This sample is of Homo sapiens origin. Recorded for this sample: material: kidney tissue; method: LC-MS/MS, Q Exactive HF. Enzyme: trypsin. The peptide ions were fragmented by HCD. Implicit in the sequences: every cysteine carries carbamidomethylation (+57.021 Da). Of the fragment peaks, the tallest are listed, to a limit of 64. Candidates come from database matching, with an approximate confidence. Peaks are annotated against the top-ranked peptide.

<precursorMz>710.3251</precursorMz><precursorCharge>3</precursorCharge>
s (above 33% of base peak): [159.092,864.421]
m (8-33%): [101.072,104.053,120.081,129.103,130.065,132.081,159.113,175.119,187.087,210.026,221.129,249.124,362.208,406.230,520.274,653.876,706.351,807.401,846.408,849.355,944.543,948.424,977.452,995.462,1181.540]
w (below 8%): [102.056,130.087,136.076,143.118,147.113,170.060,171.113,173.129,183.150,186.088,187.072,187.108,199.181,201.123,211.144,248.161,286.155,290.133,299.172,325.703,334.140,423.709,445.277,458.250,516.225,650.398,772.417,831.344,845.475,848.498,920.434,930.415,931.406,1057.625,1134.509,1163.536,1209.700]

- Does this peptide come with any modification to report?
  None to report.

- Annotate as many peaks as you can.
  y1 147.113, y2 248.161, y4 406.230, y5 520.274, y6 706.351, y7 807.401, y8 864.421, y9 995.462, y10 1181.540, b2 171.113, b3 299.172, b5 516.225, b8 849.355, b9 948.424, b10 1134.509, y1-H2O 129.103, y1-NH3 130.087, y8-H2O 846.408, y8-H2O^2+ 423.709, y9-H2O 977.452, y10-H2O 1163.536, b8-H2O 831.344, b9-H2O 930.415, b9-NH3 931.406, a2 143.118, a9 920.434, internal-GQ 186.088, internal-GE 187.072, internal-VW 286.155, internal-FGE 334.140, immonium Q 101.072, immonium E 102.056, immonium M 104.053, immonium F 120.081, immonium W 159.092

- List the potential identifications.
  * LGQGCFGEVWMGTWNGTTK, probability 99%

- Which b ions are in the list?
  b2, b3, b5, b8, b9 and b10.

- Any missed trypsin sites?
  Zero.

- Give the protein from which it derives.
  Tyrosine-protein kinase Yes (YES1, P07947), residues 283 to 301.